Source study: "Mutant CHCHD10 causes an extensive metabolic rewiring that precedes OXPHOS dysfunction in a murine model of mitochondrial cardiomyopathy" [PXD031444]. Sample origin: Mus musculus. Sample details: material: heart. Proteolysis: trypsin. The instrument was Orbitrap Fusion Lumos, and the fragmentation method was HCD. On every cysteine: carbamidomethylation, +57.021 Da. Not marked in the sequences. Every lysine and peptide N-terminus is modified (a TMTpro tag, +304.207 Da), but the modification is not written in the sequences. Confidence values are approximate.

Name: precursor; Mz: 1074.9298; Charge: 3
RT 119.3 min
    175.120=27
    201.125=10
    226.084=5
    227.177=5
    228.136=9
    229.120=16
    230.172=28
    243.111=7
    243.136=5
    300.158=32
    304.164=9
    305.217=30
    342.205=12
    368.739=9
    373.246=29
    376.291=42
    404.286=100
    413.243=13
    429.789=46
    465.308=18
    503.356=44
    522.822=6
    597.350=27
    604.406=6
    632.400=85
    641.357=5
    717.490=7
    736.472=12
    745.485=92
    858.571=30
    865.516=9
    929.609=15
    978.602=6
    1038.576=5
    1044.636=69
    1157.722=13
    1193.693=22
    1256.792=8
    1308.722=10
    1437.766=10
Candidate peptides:
  VVELLADIVQNSSLEDSQIEKER (prob. 0.99)
Matched intensity: 85%
Bond coverage: 17 of 22
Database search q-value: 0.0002
Protein: Cytochrome b-c1 complex subunit 1, mitochondrial (Uqcrc1, Q9CZ13)
Position in protein: 143-165
Neutral mass: 3221.768 Da
Order taken from the database: Q10-L14, S17-Q18
Assignments: b1+ (404.286), b4+ (745.485), b3+ (632.400), b7+ (1044.636), b2+ (503.356), a1+ (376.291), int. LAD (300.158), b5+ (858.571), intact tag (305.217), y7++ (597.350), y1+ (175.120), y7+ (1193.693), int. VE (229.120), b6+ (929.609), int. LLAD (413.243), b8+ (1157.722), int. VEL (342.205), y3+ (736.472), int. SL (201.125), y8+ (1308.722), y9+ (1437.766), y4+ (865.516), y2+ (304.164), y3++ (368.739), int. VQ (228.136), b9+ (1256.792), int. QN (243.111), a4+ (717.490), a3+ (604.406), y5+ (978.602), int. EL (243.136), int. LL (227.177)